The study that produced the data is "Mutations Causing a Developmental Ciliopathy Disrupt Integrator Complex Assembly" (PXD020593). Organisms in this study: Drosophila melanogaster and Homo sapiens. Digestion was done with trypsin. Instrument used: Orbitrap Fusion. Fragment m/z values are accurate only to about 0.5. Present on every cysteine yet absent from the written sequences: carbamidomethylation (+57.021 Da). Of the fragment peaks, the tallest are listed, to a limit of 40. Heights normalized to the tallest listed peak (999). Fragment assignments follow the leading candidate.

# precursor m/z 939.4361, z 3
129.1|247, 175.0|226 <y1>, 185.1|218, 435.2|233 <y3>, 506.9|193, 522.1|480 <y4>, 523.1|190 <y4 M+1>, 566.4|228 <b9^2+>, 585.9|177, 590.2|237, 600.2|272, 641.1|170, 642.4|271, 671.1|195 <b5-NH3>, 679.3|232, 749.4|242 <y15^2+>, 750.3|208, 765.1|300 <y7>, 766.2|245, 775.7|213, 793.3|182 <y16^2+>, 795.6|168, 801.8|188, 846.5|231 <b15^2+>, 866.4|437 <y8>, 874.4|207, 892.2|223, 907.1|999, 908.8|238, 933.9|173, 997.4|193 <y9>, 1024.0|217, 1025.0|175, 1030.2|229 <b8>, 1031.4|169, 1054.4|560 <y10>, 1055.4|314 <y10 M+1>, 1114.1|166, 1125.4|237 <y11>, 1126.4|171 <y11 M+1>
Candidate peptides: {"QHYMQQTLTTSPSSTAGMTSGVSPYR": 0.99}
Calculated monoisotopic mass: 2815.2905 Da; Precursor error: -1.4 ppm; Intensity explained: 45%; From protein: Protein mini spindles (msps, Q9VEZ3); Precursor neutral mass: 2815.286 Da